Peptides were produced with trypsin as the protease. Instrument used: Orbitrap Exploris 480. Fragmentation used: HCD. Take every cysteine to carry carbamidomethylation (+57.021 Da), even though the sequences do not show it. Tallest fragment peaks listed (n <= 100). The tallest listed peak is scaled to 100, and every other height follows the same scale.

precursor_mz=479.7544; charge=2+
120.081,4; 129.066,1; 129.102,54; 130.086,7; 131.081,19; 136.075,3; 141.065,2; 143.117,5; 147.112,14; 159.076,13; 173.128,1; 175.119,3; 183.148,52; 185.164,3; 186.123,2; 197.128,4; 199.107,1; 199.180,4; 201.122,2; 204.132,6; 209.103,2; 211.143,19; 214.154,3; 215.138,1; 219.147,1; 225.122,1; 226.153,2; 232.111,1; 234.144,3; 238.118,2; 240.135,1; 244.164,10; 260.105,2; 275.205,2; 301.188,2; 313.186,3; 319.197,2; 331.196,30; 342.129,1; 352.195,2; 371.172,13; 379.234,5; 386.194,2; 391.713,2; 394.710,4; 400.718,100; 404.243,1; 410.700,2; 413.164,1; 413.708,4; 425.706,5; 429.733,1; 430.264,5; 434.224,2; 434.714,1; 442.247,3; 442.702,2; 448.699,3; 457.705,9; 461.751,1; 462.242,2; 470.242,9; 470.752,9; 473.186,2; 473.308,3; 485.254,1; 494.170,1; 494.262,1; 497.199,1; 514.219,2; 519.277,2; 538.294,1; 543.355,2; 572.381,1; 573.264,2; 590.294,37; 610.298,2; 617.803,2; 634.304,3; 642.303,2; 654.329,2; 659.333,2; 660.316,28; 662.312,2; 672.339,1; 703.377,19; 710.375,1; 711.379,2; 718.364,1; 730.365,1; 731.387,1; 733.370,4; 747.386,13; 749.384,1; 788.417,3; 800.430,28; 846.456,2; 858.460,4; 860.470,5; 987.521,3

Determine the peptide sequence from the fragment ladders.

With m/z 479.7544 and charge 2+, the precursor has a neutral mass of 957.494 Da.

Beginning at water plus a proton (19.018), read the y ions from the C-terminus:
y1 147.112: +128.094 = K
y2 234.144: +87.032 = S
y3 331.196: +97.052 = P
y4 430.264: +99.068 = V
y5 590.294: +160.030 = C(+57.02)
y6 703.377: +113.083 = L/I
y7 800.430: +97.053 = P
Gap from the last y ion to MH+: 158.07 = perhaps A + S, or G + T (order unknown)

Together the steps give [158.07]PLCVPSK, with each open stretch written as its mass. L = Leu or Ile.

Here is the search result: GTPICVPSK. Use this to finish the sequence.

GT weighs 158.069, for the gap of 158.07.
The whole peptide comes to 957.495 Da, against 957.494 measured.

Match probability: 99%
Identified fragments: 129.10 -> y(1)-H2O | 130.09 -> y(1)-NH3 | 131.08 -> a(2) | 141.07 -> b(2)-H2O | 147.11 -> y(1) | 159.08 -> b(2) | 183.15 -> internal PI-CO | 197.13 -> internal VP | 199.11 -> internal TP | 211.14 -> internal PI | 232.11 -> internal CV-CO | 234.14 -> y(2) | 238.12 -> b(3)-H2O | 260.11 -> internal CV | 313.19 -> y(3)-H2O | 331.20 -> y(3) | 352.20 -> y(6)^2 | 371.17 -> internal PIC | 391.71 -> y(7)-H2O^2 | 400.72 -> y(7)^2 | 430.26 -> y(4) | 470.24 -> internal PICV | 470.75 -> precursor-H2O^2 | 573.26 -> y(5)-NH3 | 590.29 -> y(5) | 610.30 -> b(6)-H2O | 654.33 -> internal PICVPS | 703.38 -> y(6) | 800.43 -> y(7)